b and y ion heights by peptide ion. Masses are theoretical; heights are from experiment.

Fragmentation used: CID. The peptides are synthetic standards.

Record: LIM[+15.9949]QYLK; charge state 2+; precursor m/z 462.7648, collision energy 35
(147.113) 3 y1,
(227.175) 16 b2,
(260.197) 2 y2,
(276.163) 1 y4++,
(349.681) 4 y5++,
(374.211) 7 b3,
(406.223) 9 y6++,
(423.260) 3 y3,
(502.269) 1 b4,
(551.319) 13 y4,
(665.333) 4 b5,
(698.354) 100 y5,
(778.417) 11 b6,
(811.438) 5 y6

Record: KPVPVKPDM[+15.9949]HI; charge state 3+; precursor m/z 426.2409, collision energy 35
(132.102) 4 y1,
(135.084) 1 y2++,
(163.115) 1 b3++,
(211.642) 1 b4++,
(226.155) 5 b2,
(261.176) 1 b5++,
(266.115) 1 y4++,
(269.161) 3 y2,
(314.642) 75 y5++,
(325.223) 18 b3,
(373.750) 10 b7++,
(378.689) 7 y6++,
(416.196) 24 y3,
(428.223) 1 y7++,
(431.263) 9 b8++,
(476.750) 93 y8++,
(521.345) 36 b5,
(526.284) 14 y9++,
(531.223) 4 y4,
(573.310) 39 b10++,
(574.810) 100 y10++,
(628.276) 55 y5,
(649.440) 17 b6,
(746.492) 1 b7,
(756.371) 4 y6,
(855.439) 1 y7,
(861.519) 1 b8,
(952.492) 19 y8,
(1008.555) 1 b9,
(1051.560) 1 y9

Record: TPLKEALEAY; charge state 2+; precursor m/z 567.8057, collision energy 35
(182.081) 29 y1,
(199.108) 4 b2,
(253.118) 34 y2,
(285.168) 2 b5++,
(312.192) 6 b3,
(320.687) 1 b6++,
(377.229) 2 b7++,
(382.161) 7 y3,
(440.287) 7 b4,
(441.750) 19 b8++,
(468.755) 28 y8++,
(477.269) 100 b9++,
(495.245) 7 y4,
(517.282) 22 y9++,
(569.329) 1 b5,
(640.366) 17 b6,
(695.325) 3 y6,
(753.451) 32 b7,
(823.420) 10 y7,
(882.493) 66 b8,
(936.504) 9 y8,
(953.530) 47 b9,
(1033.556) 1 y9

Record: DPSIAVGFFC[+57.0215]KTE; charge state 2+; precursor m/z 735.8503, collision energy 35
(213.087) 1 b2,
(249.108) 10 y2,
(300.119) 5 b3,
(377.203) 17 y3,
(413.203) 6 b4,
(416.189) 1 y6++,
(484.240) 34 b5,
(494.234) 1 y8++,
(529.752) 1 y9++,
(537.234) 21 y4,
(583.309) 71 b6,
(586.294) 2 y10++,
(611.800) 6 b11++,
(640.330) 36 b7,
(662.324) 43 b12++,
(678.337) 10 y12++,
(684.302) 33 y5,
(787.398) 33 b8,
(831.371) 21 y6,
(888.392) 100 y7,
(934.467) 23 b9,
(987.460) 41 y8,
(1058.498) 64 y9,
(1094.498) 27 b10,
(1171.582) 6 y10,
(1222.593) 34 b11,
(1258.614) 2 y11,
(1323.640) 11 b12,
(1355.666) 1 y12

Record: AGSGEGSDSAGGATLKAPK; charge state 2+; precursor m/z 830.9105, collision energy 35
(244.166) 16 y2,
(273.119) 1 b4,
(315.203) 29 y3,
(402.162) 5 b5,
(443.298) 18 y4,
(457.277) 3 y10++,
(459.183) 3 b6,
(500.793) 4 y11++,
(546.215) 3 b7,
(556.382) 15 y5,
(558.306) 3 y12++,
(630.333) 41 y14++,
(657.429) 23 y6,
(661.242) 30 b8,
(694.854) 14 y15++,
(709.331) 5 b17++,
(723.365) 32 y16++,
(728.466) 10 y7,
(748.274) 4 b9,
(757.858) 19 b18++,
(766.881) 42 y17++,
(785.488) 22 y8,
(795.392) 22 y18++,
(819.312) 5 b10,
(842.509) 51 y9,
(876.333) 3 b11,
(913.547) 35 y10,
(933.354) 4 b12,
(1000.579) 100 y11,
(1004.392) 7 b13,
(1105.439) 5 b14,
(1115.605) 31 y12,
(1202.638) 25 y13,
(1218.523) 12 b15,
(1259.659) 52 y14,
(1346.618) 21 b16,
(1388.702) 3 y15,
(1417.655) 62 b17,
(1445.723) 2 y16,
(1514.708) 1 b18,
(1532.755) 4 y17

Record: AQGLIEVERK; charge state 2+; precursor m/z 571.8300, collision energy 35
(200.103) 17 b2,
(257.124) 32 b3,
(303.214) 34 y2,
(330.687) 1 y5++,
(370.208) 17 b4,
(387.229) 6 y6++,
(432.257) 20 y3,
(443.771) 7 y7++,
(472.282) 61 y8++,
(483.293) 6 b5,
(531.325) 40 y4,
(536.311) 11 y9++,
(612.335) 6 b6,
(660.367) 90 y5,
(711.404) 10 b7,
(773.452) 100 y6,
(840.446) 10 b8,
(886.536) 11 y7,
(943.557) 81 y8,
(996.547) 16 b9

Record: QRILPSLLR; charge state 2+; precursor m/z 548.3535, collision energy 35
(175.119) 30 y1,
(256.171) 1 b4++,
(285.167) 24 b2,
(288.203) 4 y2,
(293.190) 5 y5++,
(304.698) 1 b5++,
(348.214) 3 b6++,
(349.732) 1 y6++,
(398.251) 8 b3,
(401.287) 4 y3,
(404.756) 7 b7++,
(406.274) 2 y7++,
(461.298) 5 b8++,
(488.319) 9 y4,
(511.335) 27 b4,
(585.372) 100 y5,
(608.388) 2 b5,
(695.420) 14 b6,
(698.456) 44 y6,
(808.504) 47 b7,
(811.540) 92 y7,
(921.588) 60 b8,
(967.641) 5 y8

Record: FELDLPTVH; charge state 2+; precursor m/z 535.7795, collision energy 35
(156.077) 1 y1,
(227.126) 1 y4++,
(255.145) 1 y2,
(277.118) 65 b2,
(283.668) 1 y5++,
(341.182) 1 y6++,
(356.193) 2 y3,
(390.202) 16 b3,
(397.724) 3 y7++,
(453.246) 47 y4,
(462.245) 1 y8++,
(505.229) 16 b4,
(566.330) 23 y5,
(618.313) 20 b5,
(681.357) 39 y6,
(715.366) 1 b6,
(794.441) 100 y7,
(816.414) 1 b7,
(915.482) 2 b8,
(923.483) 2 y8

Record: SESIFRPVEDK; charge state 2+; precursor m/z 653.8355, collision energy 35
(217.082) 9 b2,
(262.140) 29 y2,
(304.114) 8 b3,
(372.206) 1 y6++,
(391.182) 6 y3,
(409.214) 1 b7++,
(417.198) 2 b4,
(445.740) 2 y7++,
(490.251) 1 y4,
(502.282) 8 y8++,
(523.269) 1 b9++,
(545.798) 100 y9++,
(564.266) 1 b5,
(580.783) 1 b10++,
(587.304) 34 y5,
(610.320) 7 y10++,
(720.367) 37 b6,
(743.405) 21 y6,
(817.420) 1 b7,
(890.473) 46 y7,
(916.489) 26 b8,
(1003.557) 9 y8,
(1045.531) 92 b9,
(1090.589) 26 y9,
(1160.558) 39 b10,
(1219.632) 1 y10

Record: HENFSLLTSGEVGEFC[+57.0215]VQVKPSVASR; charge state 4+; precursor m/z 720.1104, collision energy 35
(262.151) 1 y2,
(267.109) 1 b2,
(308.130) 1 b5++,
(308.674) 1 y6++,
(324.526) 1 y9+++,
(333.188) 1 y3,
(357.549) 1 y10+++,
(364.672) 1 b6++,
(372.722) 1 y7++,
(381.152) 1 b3,
(410.892) 1 y11+++,
(421.214) 4 b7++,
(422.256) 1 y8++,
(432.257) 1 y4,
(459.915) 1 y12+++,
(471.738) 5 b8++,
(486.285) 1 y9++,
(502.929) 1 y13+++,
(515.254) 1 b9++,
(519.289) 1 y5,
(521.936) 1 y14+++,
(528.220) 2 b4,
(535.819) 3 y10++,
(543.764) 1 b10++,
(554.959) 3 y15+++,
(597.973) 2 y16+++,
(608.286) 19 b11++,
(615.252) 2 b5,
(615.835) 4 y11++,
(616.341) 11 y6,
(616.981) 6 y17+++,
(645.991) 7 y18+++,
(657.820) 34 b12++,
(679.674) 4 y19+++,
(686.331) 9 b13++,
(689.369) 20 y12++,
(728.336) 6 b6,
(744.436) 2 y7,
(750.852) 5 b14++,
(753.890) 19 y13++,
(754.700) 9 b20+++,
(755.063) 9 y21+++,
(782.401) 100 y14++,
(784.074) 14 y22+++,
(787.051) 1 b21+++,
(824.386) 5 b15++,
(831.935) 25 y15++,
(833.097) 8 y23+++,
(841.420) 11 b7,
(843.505) 3 y8,
(871.111) 1 y24+++,
(872.764) 2 b24+++,
(896.457) 14 y16++,
(901.774) 1 b25+++,
(904.401) 1 b16++,
(924.967) 23 y17++,
(942.468) 5 b8,
(953.936) 1 b17++,
(968.483) 9 y18++,
(971.563) 1 y9,
(1017.965) 2 b18++,
(1019.007) 8 y19++,
(1029.500) 2 b9,
(1067.499) 4 b19++,
(1070.632) 1 y10,
(1075.549) 1 y20++,
(1086.521) 1 b10,
(1131.547) 1 b20++,
(1175.607) 1 y22++,
(1215.564) 5 b11,
(1223.589) 1 b22++,
(1273.123) 1 b23++,
(1308.642) 1 b24++,
(1314.632) 1 b12,
(1371.654) 1 b13

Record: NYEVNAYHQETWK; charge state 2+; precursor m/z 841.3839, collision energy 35
(278.114) 5 b2,
(333.192) 6 y2,
(407.156) 17 b3,
(434.240) 9 y3,
(496.217) 5 b8++,
(496.235) 5 y7++,
(506.225) 12 b4,
(560.246) 3 b9++,
(563.282) 22 y4,
(620.267) 11 b5,
(624.768) 5 b10++,
(638.309) 24 y10++,
(675.291) 6 b11++,
(691.305) 32 b6,
(691.341) 32 y5,
(702.831) 23 y11++,
(768.331) 9 b12++,
(784.362) 14 y12++,
(828.400) 42 y6,
(854.368) 2 b7,
(991.427) 69 b8,
(991.463) 69 y7,
(1062.500) 26 y8,
(1119.485) 23 b9,
(1176.543) 100 y9,
(1248.528) 15 b10,
(1275.612) 25 y10,
(1349.576) 12 b11,
(1404.654) 22 y11,
(1535.655) 11 b12